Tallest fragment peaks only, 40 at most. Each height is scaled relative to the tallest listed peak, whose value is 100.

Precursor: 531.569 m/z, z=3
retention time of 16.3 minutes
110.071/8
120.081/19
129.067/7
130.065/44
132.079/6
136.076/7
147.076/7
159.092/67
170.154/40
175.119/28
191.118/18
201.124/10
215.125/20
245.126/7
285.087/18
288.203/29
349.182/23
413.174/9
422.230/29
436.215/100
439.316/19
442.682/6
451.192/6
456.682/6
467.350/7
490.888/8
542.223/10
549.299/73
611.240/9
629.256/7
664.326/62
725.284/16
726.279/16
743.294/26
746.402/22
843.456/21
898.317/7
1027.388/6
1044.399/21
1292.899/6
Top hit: SSTHESNWDLSSSR
Est. probability: 0.99
Bonds covered: 9 of 13; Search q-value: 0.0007; Protein match: Flagellar motor rotation protein MotB (Chemotaxis protein MotB) (motB, Q18CZ1); Location: 166-179
Matched peaks:
110.071/8 <Imm-H>
120.081/19 <unassigned>
129.067/7 <unassigned>
130.065/44 <unassigned>
132.079/6 <unassigned>
136.076/7 <unassigned>
147.076/7 <a2>
159.092/67 <Imm-W>
170.154/40 <unassigned>
175.119/28 <y1>
191.118/18 <unassigned>
201.124/10 <internal LS>
215.125/20 <unassigned>
245.126/7 <y2-NH3>
285.087/18 <unassigned>
288.203/29 <unassigned>
349.182/23 <y3>
413.174/9 <b4>
422.230/29 <unassigned>
436.215/100 <y4>
439.316/19 <unassigned>
442.682/6 <unassigned>
451.192/6 <unassigned>
456.682/6 <b8-NH3^2>
467.350/7 <unassigned>
490.888/8 <unassigned>
542.223/10 <b5>
549.299/73 <y5>
611.240/9 <b6-H2O>
629.256/7 <b6>
664.326/62 <y6>
725.284/16 <b7-H2O>
726.279/16 <unassigned>
743.294/26 <b7>
746.402/22 <unassigned>
843.456/21 <unassigned>
898.317/7 <unassigned>
1027.388/6 <unassigned>
1044.399/21 <b9>
1292.899/6 <unassigned>

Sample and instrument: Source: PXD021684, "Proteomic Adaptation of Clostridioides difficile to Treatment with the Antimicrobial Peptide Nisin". Species: Clostridioides difficile 630. Conditions of this sample: strain: 630Δerm; genotype: wild type; material: cells; medium: brain heart infusion; treatment: none (control, before nisin); time: 0 min; extract: membrane fraction; method: Q Exactive, top10 DDA. Enzyme used for proteolysis: trypsin. Fragmentation mode: HCD.